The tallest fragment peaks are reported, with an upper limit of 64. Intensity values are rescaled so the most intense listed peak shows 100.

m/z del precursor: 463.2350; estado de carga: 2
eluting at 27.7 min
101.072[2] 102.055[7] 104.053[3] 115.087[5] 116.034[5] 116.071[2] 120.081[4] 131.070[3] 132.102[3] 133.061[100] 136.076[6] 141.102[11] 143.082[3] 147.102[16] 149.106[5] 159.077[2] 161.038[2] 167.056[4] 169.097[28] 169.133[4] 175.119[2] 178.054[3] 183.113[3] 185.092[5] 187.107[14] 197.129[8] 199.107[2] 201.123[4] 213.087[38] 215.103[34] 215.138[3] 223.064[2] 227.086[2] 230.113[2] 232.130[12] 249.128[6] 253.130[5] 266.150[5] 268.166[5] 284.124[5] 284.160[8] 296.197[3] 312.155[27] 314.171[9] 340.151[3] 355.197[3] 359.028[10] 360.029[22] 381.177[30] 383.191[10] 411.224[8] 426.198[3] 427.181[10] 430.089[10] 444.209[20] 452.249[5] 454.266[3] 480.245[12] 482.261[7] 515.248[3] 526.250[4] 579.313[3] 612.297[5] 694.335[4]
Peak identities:
133.061  y1 +N
232.130  y2 +V
444.209  y4 +PD
515.248  y5 +A
612.297  y6 +P
215.103  b2 +VD
314.171  b3 +V
411.224  b4 +P
482.261  b5 +A
579.313  b6 +P
694.335  b7 +D
116.034  y1-17
426.198  y4-18
427.181  y4-17
187.107  a2
454.266  a5
266.150  int(PAP)
268.166  int(VPA)
284.124  int(APD)
312.155  int(DVP)
381.177  int(PAPD)
383.191  int(DVPA)
480.245  int(PAPDV)
Best hit: VDVPAPDVN (99%)
Modifications: none; Chemical formula: C40H64N10O15; Monoisotopic mass: 924.4553 Da; Precursor mass error: +0.2 ppm; Matched intensity: 56%; Bonds covered: 7 of 8; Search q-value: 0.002; Measured neutral mass: 924.455 Da; Cleavage: one end was not made by the enzyme

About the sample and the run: Enzyme: trypsin. Measured on Q Exactive HF (HCD).